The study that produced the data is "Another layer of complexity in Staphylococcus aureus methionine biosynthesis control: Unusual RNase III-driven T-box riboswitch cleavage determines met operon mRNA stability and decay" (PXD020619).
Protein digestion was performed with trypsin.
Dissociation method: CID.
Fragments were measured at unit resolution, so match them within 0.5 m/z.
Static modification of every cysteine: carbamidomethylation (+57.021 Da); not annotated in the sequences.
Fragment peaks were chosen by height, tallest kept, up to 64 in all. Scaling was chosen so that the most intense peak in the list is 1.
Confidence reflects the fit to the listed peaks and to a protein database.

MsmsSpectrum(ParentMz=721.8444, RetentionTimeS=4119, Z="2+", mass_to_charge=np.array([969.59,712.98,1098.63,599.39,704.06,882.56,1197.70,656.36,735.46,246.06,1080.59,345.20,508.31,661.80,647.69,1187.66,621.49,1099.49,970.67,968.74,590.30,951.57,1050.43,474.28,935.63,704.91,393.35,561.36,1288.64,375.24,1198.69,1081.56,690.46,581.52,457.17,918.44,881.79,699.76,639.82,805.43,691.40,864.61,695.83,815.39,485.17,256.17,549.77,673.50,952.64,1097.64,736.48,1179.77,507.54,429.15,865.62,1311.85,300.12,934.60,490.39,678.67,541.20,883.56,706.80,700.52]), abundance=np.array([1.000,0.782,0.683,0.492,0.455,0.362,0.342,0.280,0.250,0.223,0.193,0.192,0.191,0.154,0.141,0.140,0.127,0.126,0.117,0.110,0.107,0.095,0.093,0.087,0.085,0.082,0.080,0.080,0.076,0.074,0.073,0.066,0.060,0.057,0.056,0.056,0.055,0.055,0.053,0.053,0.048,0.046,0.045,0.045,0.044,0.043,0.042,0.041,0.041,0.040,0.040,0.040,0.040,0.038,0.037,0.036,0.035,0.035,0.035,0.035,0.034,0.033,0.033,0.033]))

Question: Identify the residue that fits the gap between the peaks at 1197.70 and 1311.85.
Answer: The spacing of 114.15 matches asparagine (N), whose residue mass is 114.04.

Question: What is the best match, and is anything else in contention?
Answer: MNVESFNLDHTK(+8)
Estimated confidence: almost certain

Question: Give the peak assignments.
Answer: 246.06 -> b2 | 256.17 -> y2 | 345.20 -> b3 | 375.24 -> y3-H2O | 393.35 -> y3 | 457.17 -> b4-NH3 | 474.28 -> b4 | 490.39 -> y4-H2O | 508.31 -> y4 | 561.36 -> b5 | 599.39 -> y10^2 | 621.49 -> y5 | 656.36 -> y11^2 | 690.46 -> b6-H2O | 712.98 -> prec-H2O^2 | 735.46 -> y6 | 736.48 -> y6 M+1 | 805.43 -> b7-NH3 | 864.61 -> y7-H2O | 882.56 -> y7 | 883.56 -> y7 M+1 | 918.44 -> b8-NH3 | 935.63 -> b8 | 951.57 -> y8-H2O | 969.59 -> y8 | 970.67 -> y8 M+1 | 1050.43 -> b9 | 1080.59 -> y9-H2O | 1098.63 -> y9 | 1099.49 -> y9 M+1 | 1179.77 -> y10-H2O | 1187.66 -> b10 | 1197.70 -> y10 | 1198.69 -> y10 M+1 | 1288.64 -> b11 | 1311.85 -> y11

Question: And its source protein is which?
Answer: S-ribosylhomocysteine lyase (luxS, A6QIX8), residues 4 to 15.

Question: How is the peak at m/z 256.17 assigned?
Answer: m/z 256.17 is assigned as y2, that is, the last 2 residues (TK), charge 1+.

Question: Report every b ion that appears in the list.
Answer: b2, b3, b4, b5, b8, b9, b10 and b11.